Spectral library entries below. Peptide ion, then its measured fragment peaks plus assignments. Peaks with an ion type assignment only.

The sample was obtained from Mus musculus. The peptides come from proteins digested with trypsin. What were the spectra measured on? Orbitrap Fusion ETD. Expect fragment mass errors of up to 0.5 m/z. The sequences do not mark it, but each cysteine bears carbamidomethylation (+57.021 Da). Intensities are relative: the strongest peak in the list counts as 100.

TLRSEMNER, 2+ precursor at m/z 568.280
187.09	16 a2
286.15	15 y2-H2O
532.24	21 y4-NH3
549.33	83 y4
558.94	100 prec-H2O 2+
587.21	27 b5
765.31	58 y6
766.25	17 y6 M+1
832.33	21 b7
904.38	31 y7-NH3
905.40	17 y7-NH3 M+1
961.35	68 b8
962.36	30 b8 M+1
How sure: near certain

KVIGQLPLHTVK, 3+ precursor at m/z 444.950
229.09	56 y2-NH3
347.77	68 y6 2+
467.19	42 y4-NH3
496.90	22 y9 2+
509.28	22 b5-NH3
526.30	34 b5
602.98	100 y11 2+
694.36	86 y6
695.34	44 y6 M+1
How sure: near certain